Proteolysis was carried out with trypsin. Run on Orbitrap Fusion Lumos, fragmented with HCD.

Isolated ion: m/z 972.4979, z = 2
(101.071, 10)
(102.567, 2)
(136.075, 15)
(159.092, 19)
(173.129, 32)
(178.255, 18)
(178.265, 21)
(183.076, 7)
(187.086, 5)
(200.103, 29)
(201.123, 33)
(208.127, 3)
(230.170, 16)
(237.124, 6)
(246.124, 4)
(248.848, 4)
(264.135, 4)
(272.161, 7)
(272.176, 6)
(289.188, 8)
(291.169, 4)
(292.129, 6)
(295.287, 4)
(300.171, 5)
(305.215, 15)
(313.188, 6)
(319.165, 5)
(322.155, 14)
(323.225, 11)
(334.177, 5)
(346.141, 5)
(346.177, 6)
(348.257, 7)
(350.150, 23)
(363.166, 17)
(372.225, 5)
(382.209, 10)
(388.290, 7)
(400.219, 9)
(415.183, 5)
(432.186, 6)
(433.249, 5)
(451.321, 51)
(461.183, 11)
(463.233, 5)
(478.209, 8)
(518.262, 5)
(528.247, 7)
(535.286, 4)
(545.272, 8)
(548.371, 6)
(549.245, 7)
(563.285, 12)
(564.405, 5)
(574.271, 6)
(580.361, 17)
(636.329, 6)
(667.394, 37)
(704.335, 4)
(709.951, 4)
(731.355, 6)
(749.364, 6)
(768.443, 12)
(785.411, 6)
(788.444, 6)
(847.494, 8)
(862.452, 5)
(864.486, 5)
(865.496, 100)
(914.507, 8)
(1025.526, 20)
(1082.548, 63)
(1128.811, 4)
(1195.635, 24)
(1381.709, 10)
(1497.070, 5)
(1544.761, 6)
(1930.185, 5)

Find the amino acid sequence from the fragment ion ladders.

The 2+ precursor at m/z 972.4979 corresponds to a neutral mass of 1942.981 Da.

The y ions, taken from the C-terminus, build up from water plus a proton (19.018):
y1 451.321: +432.303 = K(+304.21)
y2 580.361: +129.040 = E
y3 667.394: +87.033 = S
y4 768.443: +101.049 = T
y5 865.496: +97.053 = P
y6 1025.526: +160.030 = C(+57.02)
y7 1082.548: +57.022 = G
y8 1195.635: +113.087 = L/I
y9 1381.709: +186.074 = W
y10 1544.761: +163.052 = Y
How far from the last y ion to MH+? 399.23 = an unresolved gap

Here is the b series, read from the N-terminus and starting from a proton (1.007):
b2 201.123: +200.116 = a gap that could be L/I + S, or T + V
b3 272.161: +71.038 = A
b4 400.219: +128.058 = Q
b5 563.285: +163.066 = Y
b6 749.364: +186.079 = W
b7 862.452: +113.088 = L/I

That gives [gap 200.116]AQYWLGC[Carbamidomethyl]PTSEK[TMTpro]; these steps do not settle the rest. I and L are not distinguished.

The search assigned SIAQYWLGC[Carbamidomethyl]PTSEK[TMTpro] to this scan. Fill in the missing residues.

The gap of 200.116 is SI, calculated 200.116.
Whole peptide: calculated 1942.978 Da, measured 1942.981.

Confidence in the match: 0.99
Fragment annotation:
immonium Q: 101.071
immonium Y: 136.075
immonium W: 159.092
a2+: 173.129
internal AQ: 200.103
b2+: 201.123
internal QY-CO: 264.135
b3+: 272.161
internal WL-CO: 272.176
internal QY: 292.129
internal WL: 300.171
whole tag: 305.215
internal IAQ: 313.188
internal YW-CO: 322.155
internal YW: 350.150
internal AQY: 363.166
a4+: 372.225
b4-H2O+: 382.209
b4+: 400.219
internal PTSE: 415.183
y1+: 451.321
internal YWL: 463.233
internal QYW: 478.209
a5+: 535.286
b5-H2O+: 545.272
internal AQYW: 549.245
b5+: 563.285
y2+: 580.361
y3+: 667.394
b6-H2O+: 731.355
b6+: 749.364
y4+: 768.443
y5-H2O+: 847.494
b7+: 862.452
y5+: 865.496
y6+: 1025.526
y7+: 1082.548
y8+: 1195.635
y9+: 1381.709
y10+: 1544.761